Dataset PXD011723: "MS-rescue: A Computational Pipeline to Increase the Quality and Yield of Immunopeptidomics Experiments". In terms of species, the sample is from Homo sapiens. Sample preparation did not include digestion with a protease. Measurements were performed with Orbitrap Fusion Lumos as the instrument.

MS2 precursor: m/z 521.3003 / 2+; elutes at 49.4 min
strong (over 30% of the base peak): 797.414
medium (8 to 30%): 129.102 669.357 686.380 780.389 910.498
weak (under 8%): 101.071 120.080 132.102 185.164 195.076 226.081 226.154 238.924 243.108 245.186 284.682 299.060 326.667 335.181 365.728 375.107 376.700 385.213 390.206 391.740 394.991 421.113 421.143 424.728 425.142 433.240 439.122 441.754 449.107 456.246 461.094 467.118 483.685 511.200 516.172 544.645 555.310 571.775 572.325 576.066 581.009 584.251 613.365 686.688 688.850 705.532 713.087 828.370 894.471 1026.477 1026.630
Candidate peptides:
- KPTEVNQIL (confidence 99%)
Modifications: none
Chemical formula: C46H80N12O15
Calculated mass: 1040.5866 Da
Share of listed intensity explained: 64%
Cleavages seen: 6 of 8
Species: Homo sapiens
Observed mass: 1040.586 Da
Stretches of unproven order: K1-P2, T3-E4
Peak assignments: 101.071 imm Q, 132.102 y1, 226.154 b2, 243.108 NQ internal, 245.186 y2, 326.667 b6-NH3++, 335.181 b6++, 390.206 b7-H2O++, 456.246 b4, 555.310 b5, 669.357 b6, 780.389 b7-NH3, 797.414 b7, 910.498 b8